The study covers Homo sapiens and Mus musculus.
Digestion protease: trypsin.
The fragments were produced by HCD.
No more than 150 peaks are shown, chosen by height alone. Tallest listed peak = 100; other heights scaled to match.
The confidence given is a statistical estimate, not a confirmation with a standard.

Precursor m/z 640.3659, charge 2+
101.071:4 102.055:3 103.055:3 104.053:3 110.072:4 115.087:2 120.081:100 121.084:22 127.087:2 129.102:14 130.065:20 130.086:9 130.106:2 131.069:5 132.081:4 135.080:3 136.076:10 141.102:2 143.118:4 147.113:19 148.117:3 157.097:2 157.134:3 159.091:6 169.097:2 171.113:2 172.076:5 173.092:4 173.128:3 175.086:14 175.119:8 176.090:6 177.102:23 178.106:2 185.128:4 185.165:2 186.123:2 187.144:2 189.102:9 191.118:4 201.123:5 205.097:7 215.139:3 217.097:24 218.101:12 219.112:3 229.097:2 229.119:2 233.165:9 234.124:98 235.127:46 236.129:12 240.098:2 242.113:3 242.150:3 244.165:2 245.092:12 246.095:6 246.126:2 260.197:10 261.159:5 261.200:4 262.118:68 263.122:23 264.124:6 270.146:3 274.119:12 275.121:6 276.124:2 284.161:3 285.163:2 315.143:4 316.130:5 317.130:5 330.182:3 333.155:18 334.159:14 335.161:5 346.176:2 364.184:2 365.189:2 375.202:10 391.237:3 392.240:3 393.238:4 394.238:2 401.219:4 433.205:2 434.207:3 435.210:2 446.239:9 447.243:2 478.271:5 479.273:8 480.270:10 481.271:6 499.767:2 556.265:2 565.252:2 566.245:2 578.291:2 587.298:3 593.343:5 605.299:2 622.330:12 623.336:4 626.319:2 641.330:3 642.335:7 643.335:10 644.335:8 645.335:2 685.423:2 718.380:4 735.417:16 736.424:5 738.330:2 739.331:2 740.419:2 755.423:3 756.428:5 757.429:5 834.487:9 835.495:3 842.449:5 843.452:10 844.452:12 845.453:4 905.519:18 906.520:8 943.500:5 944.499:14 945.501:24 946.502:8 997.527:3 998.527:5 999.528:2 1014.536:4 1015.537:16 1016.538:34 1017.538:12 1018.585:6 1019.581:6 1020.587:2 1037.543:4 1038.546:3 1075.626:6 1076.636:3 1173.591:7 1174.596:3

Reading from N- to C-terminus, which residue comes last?
Residue: arginine (R).

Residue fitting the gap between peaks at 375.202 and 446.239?
Subtraction gives 71.037, which matches the residue mass of alanine (A) (71.037).

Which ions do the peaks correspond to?
y1 = 175.119, y5 = 622.330, y6 = 735.417, y7 = 834.487, y8 = 905.519, y10 = 1075.626, b1 = 205.097, b2 = 262.118, b3 = 375.202, b4 = 446.239, y5-NH3 = 605.299, a1 = 177.102, a2 = 234.124, internal-GI-CO = 143.118, internal-IA-CO = 157.134, internal-GI = 171.113, internal-IA = 185.128, internal-GIA = 242.150, immonium F = 120.081, immonium Y = 136.076, immonium F 13C = 121.084, a1 13C = 178.106, b2 13C = 263.122, b2 13C2 = 264.124, b4 13C = 447.243, y5 13C = 623.336, y6 13C = 736.424, y7 13C = 835.495, y8 13C = 906.520, y10 13C = 1076.636

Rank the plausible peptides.
(cam)-FGIAVLGYLNR 0.90